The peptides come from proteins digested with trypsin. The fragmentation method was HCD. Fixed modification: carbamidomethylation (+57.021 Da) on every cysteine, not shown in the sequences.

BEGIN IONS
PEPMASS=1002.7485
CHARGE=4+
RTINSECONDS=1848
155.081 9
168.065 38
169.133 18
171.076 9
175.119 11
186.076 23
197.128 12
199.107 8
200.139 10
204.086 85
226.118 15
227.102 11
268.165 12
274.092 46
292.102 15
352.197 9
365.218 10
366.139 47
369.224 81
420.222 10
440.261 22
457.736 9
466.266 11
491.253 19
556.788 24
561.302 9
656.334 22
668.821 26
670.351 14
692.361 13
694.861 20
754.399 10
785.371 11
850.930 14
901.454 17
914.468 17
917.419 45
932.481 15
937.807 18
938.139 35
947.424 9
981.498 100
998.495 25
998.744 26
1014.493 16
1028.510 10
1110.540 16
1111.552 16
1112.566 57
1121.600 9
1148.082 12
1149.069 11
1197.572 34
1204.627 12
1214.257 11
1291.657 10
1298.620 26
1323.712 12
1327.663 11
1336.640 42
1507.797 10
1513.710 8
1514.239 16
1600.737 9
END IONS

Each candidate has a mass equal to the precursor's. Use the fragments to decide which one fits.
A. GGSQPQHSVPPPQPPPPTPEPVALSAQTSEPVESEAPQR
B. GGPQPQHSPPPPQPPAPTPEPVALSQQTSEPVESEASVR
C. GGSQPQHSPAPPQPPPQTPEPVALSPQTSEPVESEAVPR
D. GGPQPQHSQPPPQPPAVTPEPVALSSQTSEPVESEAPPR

D, GGPQPQHSQPPPQPPAVTPEPVALSSQTSEPVESEAPPR. Match counts for b and y ions: 3 for A, 2 for B, 4 for C and 22 for D.

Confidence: very high, 99%
Peak labels:
- 155.081: int. GP
- 169.133: int. PV-CO
- 175.119: y1
- 197.128: int. PV
- 199.107: int. TP
- 226.118: int. PQ
- 227.102: int. PE
- 268.165: int. PAV
- 352.197: y3-NH3
- 365.218: int. PPAV
- 369.224: y3
- 420.222: int. QPPP
- 440.261: y4
- 466.266: int. PPAVT
- 491.253: y9(2+)
- 656.334: y6
- 668.821: b13(2+)
- 785.371: y7
- 850.930: b17(2+)
- 901.454: b18(2+)
- 917.419: b9
- 981.498: y9
- 998.495: precursor-NH3(4+)
- 998.744: precursor-NH3(4+) isotope
- 1110.540: y10
- 1111.552: y10 isotope
- 1112.566: b22(2+)
- 1148.082: b23(2+)
- 1197.572: y11
- 1204.627: b24(2+)
- 1291.657: b26(2+)
- 1298.620: y12
- 1327.663: y26-H2O(2+)
- 1336.640: b13
- 1513.710: y14
- 1514.239: b30(2+)
- 1600.737: y15